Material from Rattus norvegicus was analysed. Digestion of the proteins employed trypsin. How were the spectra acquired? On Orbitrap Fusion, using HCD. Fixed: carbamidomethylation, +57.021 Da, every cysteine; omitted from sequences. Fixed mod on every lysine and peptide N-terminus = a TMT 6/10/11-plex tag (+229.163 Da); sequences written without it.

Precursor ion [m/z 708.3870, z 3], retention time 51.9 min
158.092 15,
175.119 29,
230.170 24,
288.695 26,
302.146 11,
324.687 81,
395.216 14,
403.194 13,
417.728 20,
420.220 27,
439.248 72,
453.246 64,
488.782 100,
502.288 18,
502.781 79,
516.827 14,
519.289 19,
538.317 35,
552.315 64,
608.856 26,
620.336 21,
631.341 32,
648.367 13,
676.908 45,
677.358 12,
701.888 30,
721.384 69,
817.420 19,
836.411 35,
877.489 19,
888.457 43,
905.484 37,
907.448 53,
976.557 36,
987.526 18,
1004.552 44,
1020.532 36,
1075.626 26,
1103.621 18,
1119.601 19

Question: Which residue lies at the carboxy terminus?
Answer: R, arginine.

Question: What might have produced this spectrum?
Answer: FRDWAVVLADTTVTSGR [99%]

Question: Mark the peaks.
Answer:
175.119,y1
420.220,y4
519.289,y5
620.336,y6
721.384,y7
836.411,y8
907.448,y9
1020.532,y10
1119.601,y11
648.367,b3
324.687,b3++
417.728,b4++
905.484,b5
453.246,b5++
1004.552,b6
502.781,b6++
1103.621,b7
552.315,b7++
608.856,b8++
701.888,b10++
158.092,y1-NH3
302.146,y3-NH3
403.194,y4-NH3
631.341,b3-NH3
817.420,b4-NH3
888.457,b5-NH3
987.526,b6-NH3
877.489,a5
976.557,a6
1075.626,a7
230.170,cleaved tag